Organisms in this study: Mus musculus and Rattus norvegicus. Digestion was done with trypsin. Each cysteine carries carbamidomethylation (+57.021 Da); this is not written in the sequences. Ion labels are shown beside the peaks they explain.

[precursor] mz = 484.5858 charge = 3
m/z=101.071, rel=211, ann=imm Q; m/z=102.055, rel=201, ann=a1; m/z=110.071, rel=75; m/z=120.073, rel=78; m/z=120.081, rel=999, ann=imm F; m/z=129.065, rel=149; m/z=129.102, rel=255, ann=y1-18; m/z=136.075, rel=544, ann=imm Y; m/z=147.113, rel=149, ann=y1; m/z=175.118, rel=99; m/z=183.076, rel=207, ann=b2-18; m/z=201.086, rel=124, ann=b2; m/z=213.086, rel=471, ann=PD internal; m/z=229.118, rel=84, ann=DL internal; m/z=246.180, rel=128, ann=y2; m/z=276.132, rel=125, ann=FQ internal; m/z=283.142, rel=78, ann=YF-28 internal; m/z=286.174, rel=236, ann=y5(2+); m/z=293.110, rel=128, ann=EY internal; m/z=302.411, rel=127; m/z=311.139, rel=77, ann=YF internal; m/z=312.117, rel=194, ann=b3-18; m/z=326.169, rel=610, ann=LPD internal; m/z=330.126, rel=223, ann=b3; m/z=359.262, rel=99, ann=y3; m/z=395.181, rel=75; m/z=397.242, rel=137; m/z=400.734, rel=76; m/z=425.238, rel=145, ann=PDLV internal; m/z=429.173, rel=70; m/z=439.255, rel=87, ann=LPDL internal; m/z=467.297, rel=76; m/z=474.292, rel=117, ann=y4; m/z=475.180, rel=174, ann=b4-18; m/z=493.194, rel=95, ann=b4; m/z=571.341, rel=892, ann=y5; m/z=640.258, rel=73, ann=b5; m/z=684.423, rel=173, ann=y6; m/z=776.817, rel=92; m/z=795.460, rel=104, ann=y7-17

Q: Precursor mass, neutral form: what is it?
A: It is 1450.736 Da, since (m/z − 1.00728) × 3 gives that value.

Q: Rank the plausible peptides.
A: EAEYFQLPDLVK
Est. probability: 0.99

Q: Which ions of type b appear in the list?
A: b2, b3, b4 and b5.

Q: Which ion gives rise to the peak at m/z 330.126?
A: The m/z 330.126 peak is b3, meaning the first 3 residues (EAE), charge 1+.